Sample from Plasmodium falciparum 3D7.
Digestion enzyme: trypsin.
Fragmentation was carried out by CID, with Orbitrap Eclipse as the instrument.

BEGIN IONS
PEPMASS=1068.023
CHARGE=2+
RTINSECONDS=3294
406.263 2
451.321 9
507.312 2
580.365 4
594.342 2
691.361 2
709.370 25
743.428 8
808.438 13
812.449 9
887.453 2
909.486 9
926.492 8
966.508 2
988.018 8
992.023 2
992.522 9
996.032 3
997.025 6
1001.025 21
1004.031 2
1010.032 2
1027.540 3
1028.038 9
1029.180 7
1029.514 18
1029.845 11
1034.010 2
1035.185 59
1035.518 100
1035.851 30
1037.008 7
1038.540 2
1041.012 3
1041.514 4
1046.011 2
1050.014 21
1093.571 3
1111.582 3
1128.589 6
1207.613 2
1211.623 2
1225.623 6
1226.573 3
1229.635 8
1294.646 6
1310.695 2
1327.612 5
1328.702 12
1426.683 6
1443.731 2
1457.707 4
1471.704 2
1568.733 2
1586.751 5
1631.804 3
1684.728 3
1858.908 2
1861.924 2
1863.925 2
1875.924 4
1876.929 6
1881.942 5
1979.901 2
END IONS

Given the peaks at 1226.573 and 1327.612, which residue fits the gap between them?
Between the peaks lies a gap of 101.039, matching threonine (T), for which the residue mass is 101.048.

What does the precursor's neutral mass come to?
Neutral mass: 2134.031 Da; formula: (m/z − 1.00728) × 2.

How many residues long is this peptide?
13 residues long.

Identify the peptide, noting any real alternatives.
[TMTpro]-TTSDVTTTNS[Phospho]YEK[TMTpro] (99%)

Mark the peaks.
[(451.321, "y1"), (580.365, "y2"), (743.428, "y3"), (1226.573, "y7"), (1327.612, "y8"), (1426.683, "y9"), (406.263, "b1"), (507.312, "b2"), (594.342, "b3"), (709.370, "b4"), (808.438, "b5"), (909.486, "b6"), (1111.582, "b8"), (1225.623, "b9"), (1684.728, "b12"), (812.449, "y4-H3PO4"), (926.492, "y5-H3PO4"), (1027.540, "y6-H3PO4"), (1128.589, "y7-H3PO4"), (1229.635, "y8-H3PO4"), (1328.702, "y9-H3PO4"), (1443.731, "y10-H3PO4"), (1631.804, "y12-H3PO4"), (691.361, "b4-H2O"), (992.522, "b7-H2O"), (1093.571, "b8-H2O"), (1207.613, "b9-H2O"), (1294.646, "b10-H3PO4"), (1457.707, "b11-H3PO4"), (1586.751, "b12-H3PO4")]

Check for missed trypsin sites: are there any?
Missed sites: 0.